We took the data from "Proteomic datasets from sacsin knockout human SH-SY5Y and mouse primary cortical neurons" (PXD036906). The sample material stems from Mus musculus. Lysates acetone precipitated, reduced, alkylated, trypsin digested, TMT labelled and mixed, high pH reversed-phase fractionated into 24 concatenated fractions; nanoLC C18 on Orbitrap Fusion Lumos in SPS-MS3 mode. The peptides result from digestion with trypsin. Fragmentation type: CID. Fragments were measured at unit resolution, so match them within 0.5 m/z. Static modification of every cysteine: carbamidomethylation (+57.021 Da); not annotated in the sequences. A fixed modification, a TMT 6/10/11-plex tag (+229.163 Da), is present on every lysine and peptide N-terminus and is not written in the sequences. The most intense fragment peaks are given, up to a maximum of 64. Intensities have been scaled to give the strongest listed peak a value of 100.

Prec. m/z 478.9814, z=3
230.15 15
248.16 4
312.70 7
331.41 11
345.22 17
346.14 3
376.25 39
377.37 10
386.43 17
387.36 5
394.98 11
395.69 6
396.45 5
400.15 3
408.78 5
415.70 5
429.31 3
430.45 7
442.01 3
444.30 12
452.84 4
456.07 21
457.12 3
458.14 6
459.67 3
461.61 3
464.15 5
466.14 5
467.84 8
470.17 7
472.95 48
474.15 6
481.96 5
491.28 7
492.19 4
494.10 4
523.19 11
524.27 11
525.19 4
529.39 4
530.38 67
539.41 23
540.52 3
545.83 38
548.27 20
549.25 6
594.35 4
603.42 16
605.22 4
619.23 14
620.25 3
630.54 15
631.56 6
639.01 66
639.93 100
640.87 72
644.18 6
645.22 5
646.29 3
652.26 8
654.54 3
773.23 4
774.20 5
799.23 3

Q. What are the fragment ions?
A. {"y1": 376.25, "b1": 386.43, "b6++": 530.38, "parent-H2O+++": 472.95, "y1 isotope": 377.37}

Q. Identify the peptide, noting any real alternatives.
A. RYLQLRK
ID confidence: 0.95

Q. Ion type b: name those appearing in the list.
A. b1 and b6.